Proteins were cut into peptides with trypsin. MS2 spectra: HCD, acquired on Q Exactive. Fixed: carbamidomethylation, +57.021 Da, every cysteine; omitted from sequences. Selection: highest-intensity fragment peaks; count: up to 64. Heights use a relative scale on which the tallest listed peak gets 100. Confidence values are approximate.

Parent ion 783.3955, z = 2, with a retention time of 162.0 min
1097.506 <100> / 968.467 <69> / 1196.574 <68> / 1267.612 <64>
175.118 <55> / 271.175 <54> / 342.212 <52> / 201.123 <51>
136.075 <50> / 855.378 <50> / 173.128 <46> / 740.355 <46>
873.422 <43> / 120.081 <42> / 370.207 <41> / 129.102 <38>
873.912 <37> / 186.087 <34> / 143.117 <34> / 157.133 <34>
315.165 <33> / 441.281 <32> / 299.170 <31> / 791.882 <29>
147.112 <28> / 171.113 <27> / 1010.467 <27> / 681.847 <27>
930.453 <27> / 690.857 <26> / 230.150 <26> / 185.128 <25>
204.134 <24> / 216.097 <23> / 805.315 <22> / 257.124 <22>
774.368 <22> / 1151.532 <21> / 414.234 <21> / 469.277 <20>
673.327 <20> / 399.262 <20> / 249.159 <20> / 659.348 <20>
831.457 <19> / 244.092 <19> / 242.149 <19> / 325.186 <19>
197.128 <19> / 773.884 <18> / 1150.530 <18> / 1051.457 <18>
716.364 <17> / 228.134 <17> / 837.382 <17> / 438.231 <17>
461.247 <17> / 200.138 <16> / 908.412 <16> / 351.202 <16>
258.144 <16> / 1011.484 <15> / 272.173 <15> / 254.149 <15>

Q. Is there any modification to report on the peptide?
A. No reportable modification.

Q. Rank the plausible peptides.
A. GAGLAVELDGSSASFGK (99%)

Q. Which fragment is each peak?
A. 1097.51: y11 | 968.47: y10 | 1196.57: y12 | 1267.61: y13 | 271.18: a4 | 342.21: a5 | 855.38: y9 | 740.36: y8 | 120.08: imm F | 370.21: b5 | 129.10: y1-H2O | 186.09: b3 | 441.28: a6 | 299.17: b4 | 147.11: y1 | 681.85: y14-H2O++ | 690.86: y14++ | 204.13: y2 | 469.28: b6 | 242.15: internal AGL | 438.23: y4 | 351.20: y3

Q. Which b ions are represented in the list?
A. b3, b4, b5 and b6.

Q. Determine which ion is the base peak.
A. m/z 1097.506 is y11: the last 11 residues (ELDGSSASFGK), charge 1+.

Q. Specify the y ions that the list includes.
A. y1, y2, y3, y4, y8, y9, y10, y11, y12, y13 and y14.